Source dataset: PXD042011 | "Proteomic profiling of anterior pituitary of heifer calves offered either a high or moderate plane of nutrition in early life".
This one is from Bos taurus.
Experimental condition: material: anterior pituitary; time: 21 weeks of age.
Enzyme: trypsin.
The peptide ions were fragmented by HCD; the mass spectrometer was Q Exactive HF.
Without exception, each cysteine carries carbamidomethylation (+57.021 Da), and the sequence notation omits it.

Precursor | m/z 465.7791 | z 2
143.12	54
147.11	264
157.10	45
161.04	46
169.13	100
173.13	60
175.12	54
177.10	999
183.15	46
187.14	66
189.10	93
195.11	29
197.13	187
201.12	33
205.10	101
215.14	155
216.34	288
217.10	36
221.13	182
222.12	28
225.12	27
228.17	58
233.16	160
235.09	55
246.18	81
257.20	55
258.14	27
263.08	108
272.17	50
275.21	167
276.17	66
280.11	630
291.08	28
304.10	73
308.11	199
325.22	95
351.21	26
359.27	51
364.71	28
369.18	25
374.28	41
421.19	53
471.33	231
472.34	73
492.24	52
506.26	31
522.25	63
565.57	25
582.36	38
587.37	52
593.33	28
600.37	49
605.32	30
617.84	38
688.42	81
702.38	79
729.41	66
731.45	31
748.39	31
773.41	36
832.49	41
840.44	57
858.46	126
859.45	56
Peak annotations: 147.11 [y1+ +K], 246.18 [y2+ +V], 359.27 [y3+ +L], 472.34 [y4+ +L], 587.37 [y5+ +D], 688.42 [y6+ +T], 228.17 [y2-H2O+], 225.12 [b2-H2O+], 215.14 [a2+]
Peptide call: ELTDLLVK
Est. probability: 90%
Modified residues: none
Elemental formula: C42H75N9O14
Calculated mass: 929.5433 Da
Error: +0.3 ppm
Explained intensity: 13%
Source protein: sphinganine-1-phosphate aldolase (SGPL1, A0A3Q1LM94)
Protein positions: 185-192
Organism: Bos taurus
Precursor neutral mass: 929.544 Da
Order not fixed by the main ion series: E1-L2